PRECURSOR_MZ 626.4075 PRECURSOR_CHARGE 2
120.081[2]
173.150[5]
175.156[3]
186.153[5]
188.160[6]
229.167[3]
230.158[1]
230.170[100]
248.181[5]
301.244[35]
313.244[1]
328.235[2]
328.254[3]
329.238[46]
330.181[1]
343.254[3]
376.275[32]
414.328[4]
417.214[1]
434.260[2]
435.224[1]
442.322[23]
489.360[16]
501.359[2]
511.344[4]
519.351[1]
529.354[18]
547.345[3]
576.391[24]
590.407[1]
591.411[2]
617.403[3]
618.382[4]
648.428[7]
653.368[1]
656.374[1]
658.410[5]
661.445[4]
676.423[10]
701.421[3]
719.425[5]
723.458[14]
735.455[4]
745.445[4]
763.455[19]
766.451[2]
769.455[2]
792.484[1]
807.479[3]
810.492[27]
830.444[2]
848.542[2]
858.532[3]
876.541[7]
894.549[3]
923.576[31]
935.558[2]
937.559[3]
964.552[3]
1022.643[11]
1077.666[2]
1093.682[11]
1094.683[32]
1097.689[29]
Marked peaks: y1 +K(+229.16) 376.275 | y2 +L 489.360 | y3 +S 576.391 | y4 +F 723.458 | y5 +S 810.492 | y6 +L 923.576 | b1 +(+229.16)-V 329.238 | b2 +L 442.322 | b3 +S 529.354 | b4 +F 676.423 | b5 +S 763.455 | b6 +L 876.541 | y5-H2O 792.484 | b3-H2O 511.344 | b4-H2O 658.410 | b5-H2O 745.445 | b6-H2O 858.532 | a1 301.244 | a2 414.328 | a3 501.359 | a4 648.428 | a5 735.455 | a6 848.542 | precursor-H2O²⁺ 617.403 | int(LSFS) 435.224 | Imm-F 120.081 | whole tag 230.170
Candidate peptides:
  (+229.16)-VLSFSLK(+229.16) (prob. 0.99)
Elemental formula: C54[13C]8H104N10[15N]2O14
Precursor error: +0.0 ppm
Explained intensity: 72%
Cleavages seen: 6 of 6
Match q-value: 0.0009
Species: Homo sapiens
Order not fixed by the main ion series: none

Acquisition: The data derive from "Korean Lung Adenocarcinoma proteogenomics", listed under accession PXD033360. Sample species: Homo sapiens. Sample conditions: material: lung tissue; clinical group: never-smoker lung adenocarcinoma without EGFR or ALK alteration; extract: tryptic peptides, high-pH reversed-phase fraction, global proteome; fraction: 9. The peptides result from digestion with trypsin. Instrument: Q Exactive; fragmentation: HCD.